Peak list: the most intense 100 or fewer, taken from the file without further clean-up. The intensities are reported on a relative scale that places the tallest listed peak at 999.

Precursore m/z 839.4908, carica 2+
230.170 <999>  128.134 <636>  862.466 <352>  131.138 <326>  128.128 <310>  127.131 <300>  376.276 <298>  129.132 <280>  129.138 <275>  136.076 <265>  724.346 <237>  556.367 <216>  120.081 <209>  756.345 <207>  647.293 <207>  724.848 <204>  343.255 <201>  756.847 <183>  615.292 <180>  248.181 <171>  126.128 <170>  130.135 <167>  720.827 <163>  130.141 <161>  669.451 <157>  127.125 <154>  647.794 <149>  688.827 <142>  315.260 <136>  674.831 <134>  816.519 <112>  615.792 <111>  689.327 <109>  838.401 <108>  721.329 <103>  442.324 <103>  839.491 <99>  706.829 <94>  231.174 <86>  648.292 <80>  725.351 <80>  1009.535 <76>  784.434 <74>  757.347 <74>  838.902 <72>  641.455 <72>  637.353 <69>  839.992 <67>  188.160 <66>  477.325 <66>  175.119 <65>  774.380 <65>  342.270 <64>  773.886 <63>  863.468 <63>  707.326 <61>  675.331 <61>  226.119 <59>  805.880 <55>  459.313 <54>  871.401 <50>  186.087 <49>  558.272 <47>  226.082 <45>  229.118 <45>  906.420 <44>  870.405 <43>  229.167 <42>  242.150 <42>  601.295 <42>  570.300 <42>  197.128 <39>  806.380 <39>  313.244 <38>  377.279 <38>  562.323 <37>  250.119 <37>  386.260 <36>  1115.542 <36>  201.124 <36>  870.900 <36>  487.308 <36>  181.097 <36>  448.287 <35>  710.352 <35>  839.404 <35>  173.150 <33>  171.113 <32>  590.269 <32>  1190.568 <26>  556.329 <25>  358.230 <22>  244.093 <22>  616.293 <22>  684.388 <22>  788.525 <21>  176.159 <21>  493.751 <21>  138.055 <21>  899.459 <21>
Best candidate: [TMT6plex]-IVNLFPQC[Carbamidomethyl]TK[TMT6plex] (confidence 0.99)
Precursor mass error: -1.1 ppm | Intensity explained: 55% | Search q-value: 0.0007 | Species: Homo sapiens | Measured neutral mass: 1676.967 Da | Order taken from the database: P6-Q7
Identified fragments: 376.276: y1 +K[TMT6plex], 477.325: y2 +T, 637.353: y3 +C[Carbamidomethyl], 862.466: y5 +PQ, 1009.535: y6 +F, 343.255: b1 +[TMT6plex]-I, 442.324: b2 +V, 556.367: b3 +N, 669.451: b4 +L, 816.519: b5 +F, 459.313: y2-18, 315.260: a1, 641.455: a4, 788.525: a5, 839.491: prec(2+), 120.081: imm(F), 230.170: tag ion, 126.128: reporter, 127.125: reporter, 127.131: reporter, 128.128: reporter, 128.134: reporter, 129.132: reporter, 129.138: reporter, 130.135: reporter, 130.141: reporter, 131.138: reporter, 231.174: tag ion isotope, 377.279: y1 isotope, 839.992: prec(2+) isotope, 863.468: y5 isotope

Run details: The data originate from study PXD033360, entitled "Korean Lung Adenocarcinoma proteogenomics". The biological source of the sample is Homo sapiens. Conditions of this sample: material: lung tissue; clinical group: never-smoker lung adenocarcinoma without EGFR or ALK alteration; extract: tryptic peptides, high-pH reversed-phase fraction, global proteome; fraction: 6. Digest: trypsin. Acquisition: HCD on Q Exactive.